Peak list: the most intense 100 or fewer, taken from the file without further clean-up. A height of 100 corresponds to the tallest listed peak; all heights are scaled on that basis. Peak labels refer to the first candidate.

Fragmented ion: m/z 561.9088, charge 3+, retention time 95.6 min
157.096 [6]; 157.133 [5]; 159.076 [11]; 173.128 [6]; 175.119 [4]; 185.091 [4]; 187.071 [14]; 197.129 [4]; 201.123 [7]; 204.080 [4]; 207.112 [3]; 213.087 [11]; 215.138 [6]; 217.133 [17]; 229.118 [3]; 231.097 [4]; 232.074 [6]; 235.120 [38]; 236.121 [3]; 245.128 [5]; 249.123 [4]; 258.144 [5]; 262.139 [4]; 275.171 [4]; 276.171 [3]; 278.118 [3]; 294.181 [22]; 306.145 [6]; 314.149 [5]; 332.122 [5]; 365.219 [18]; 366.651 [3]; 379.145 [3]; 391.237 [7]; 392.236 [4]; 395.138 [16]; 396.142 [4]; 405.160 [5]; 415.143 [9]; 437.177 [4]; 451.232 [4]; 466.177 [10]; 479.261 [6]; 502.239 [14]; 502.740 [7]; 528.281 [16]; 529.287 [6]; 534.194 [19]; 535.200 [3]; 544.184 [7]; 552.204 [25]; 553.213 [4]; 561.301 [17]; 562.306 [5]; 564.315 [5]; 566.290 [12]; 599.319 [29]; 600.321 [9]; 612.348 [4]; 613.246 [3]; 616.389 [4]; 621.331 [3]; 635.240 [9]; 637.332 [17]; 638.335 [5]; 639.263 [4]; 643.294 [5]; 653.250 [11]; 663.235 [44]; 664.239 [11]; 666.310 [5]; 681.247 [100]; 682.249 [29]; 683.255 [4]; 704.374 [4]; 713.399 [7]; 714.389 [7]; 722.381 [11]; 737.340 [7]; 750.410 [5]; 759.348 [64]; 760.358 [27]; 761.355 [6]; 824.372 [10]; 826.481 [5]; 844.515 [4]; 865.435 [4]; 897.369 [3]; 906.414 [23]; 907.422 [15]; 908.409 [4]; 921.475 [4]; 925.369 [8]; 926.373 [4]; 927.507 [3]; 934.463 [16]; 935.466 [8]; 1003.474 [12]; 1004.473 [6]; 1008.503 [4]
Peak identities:
294.18: y2 +FK
365.22: y3 +A
528.28: y4 +Y
599.32: y5 +A
759.35: y6 +C[Carbamidomethyl]
906.41: y7 +F
1003.47: y8 +P
502.24: y8 2+
235.12: b2 +HP
437.18: b4 +SD
552.20: b5 +D
681.25: b6 +E
925.37: b8 +PF
276.17: y2-H2O
534.19: b5-H2O
663.24: b6-H2O
332.12: b6-H2O 2+
653.25: a6
897.37: a8
157.10: internal PS-CO
185.09: internal PS
204.08: internal C[Carbamidomethyl]A-CO
217.13: internal PF-CO
232.07: internal C[Carbamidomethyl]A
245.13: internal PF
306.15: internal AYA
379.15: internal FC[Carbamidomethyl]A
395.14: internal C[Carbamidomethyl]AY
405.16: internal PFC[Carbamidomethyl]
415.14: internal PSDD
466.18: internal C[Carbamidomethyl]AYA
639.26: internal PFC[Carbamidomethyl]AY
236.12: b2 M+1
396.14: internal C[Carbamidomethyl]AY M+1
502.74: y8 2+ M+1
529.29: y4 M+1
535.20: b5-H2O M+1
553.21: b5 M+1
600.32: y5 M+1
664.24: b6-H2O M+1
682.25: b6 M+1
683.26: b6 M+2
760.36: y6 M+1
761.36: y6 M+2
907.42: y7 M+1
926.37: b8 M+1
1004.47: y8 M+1
Leading candidate: HPSDDEPFC[Carbamidomethyl]AYAFK (near certain, 99%)
Formula: C76H102N18O24S
Calculated mass: 1682.7035 Da
Precursor mass error: +0.6 ppm
Share of listed intensity explained: 68%
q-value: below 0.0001
Species: Aquifex aeolicus

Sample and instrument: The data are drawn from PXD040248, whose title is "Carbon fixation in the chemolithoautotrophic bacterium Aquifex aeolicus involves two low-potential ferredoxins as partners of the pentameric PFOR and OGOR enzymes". Species of origin: Aquifex aeolicus. Sample details: strain: VF5; material: cells; medium: SME mineral medium with thiosulfate under H2/CO2; time: late exponential phase; extract: total protein extract (5% SDS), S-Trap digestion. enzyme=trypsin. Instrument: Q Exactive, HCD.